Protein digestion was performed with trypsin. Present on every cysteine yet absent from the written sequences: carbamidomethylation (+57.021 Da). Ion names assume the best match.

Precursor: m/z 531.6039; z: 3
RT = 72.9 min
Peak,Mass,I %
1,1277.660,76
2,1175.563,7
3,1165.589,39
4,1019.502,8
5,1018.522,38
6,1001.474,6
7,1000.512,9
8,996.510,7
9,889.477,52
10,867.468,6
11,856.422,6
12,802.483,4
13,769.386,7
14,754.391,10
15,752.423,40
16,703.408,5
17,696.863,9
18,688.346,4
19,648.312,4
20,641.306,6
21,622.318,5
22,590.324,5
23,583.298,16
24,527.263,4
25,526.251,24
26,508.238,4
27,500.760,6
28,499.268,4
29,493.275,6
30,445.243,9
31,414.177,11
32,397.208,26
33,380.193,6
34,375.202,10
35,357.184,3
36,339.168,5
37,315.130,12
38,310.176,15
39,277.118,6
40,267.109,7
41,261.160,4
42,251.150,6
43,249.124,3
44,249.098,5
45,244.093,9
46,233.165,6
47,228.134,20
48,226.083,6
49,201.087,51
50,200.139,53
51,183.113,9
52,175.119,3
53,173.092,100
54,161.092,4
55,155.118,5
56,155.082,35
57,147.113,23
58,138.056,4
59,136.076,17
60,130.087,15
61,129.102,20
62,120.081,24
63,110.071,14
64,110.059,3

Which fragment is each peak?
147.113 = y1; 310.176 = y2; 397.208 = y3; 526.251 = y4; 752.423 = y6; 889.477 = y7; 445.243 = y7 2+; 1018.522 = y8; 1165.589 = y9; 583.298 = y9 2+; 696.863 = y11 2+; 201.087 = b2; 315.130 = b3; 129.102 = y1-H2O; 130.087 = y1-NH3; 508.238 = y4-H2O; 1000.512 = y8-H2O; 500.760 = y8-H2O 2+; 688.346 = y11-NH3 2+; 173.092 = a2; 200.139 = int NL-CO; 226.083 = int EN-H2O; 228.134 = int NL; 233.165 = int LF-CO; 244.093 = int EN; 249.098 = int EH-H2O; 249.124 = int FE-CO; 251.150 = int HL; 261.160 = int LF; 267.109 = int EH; 277.118 = int FE; 375.202 = int NLF; 380.193 = int EHL; 414.177 = int FEH; 493.275 = int EHLL; 527.263 = int LFEH; 110.071 = imm. H; 120.081 = imm. F; 136.076 = imm. Y

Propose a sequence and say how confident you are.
AENLFEHLLESYK
Certainty: 0.99

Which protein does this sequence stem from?
EKC/KEOPS complex subunit BUD32 (SMACR_06510, A0A8S8ZGG4), residues 328 to 340.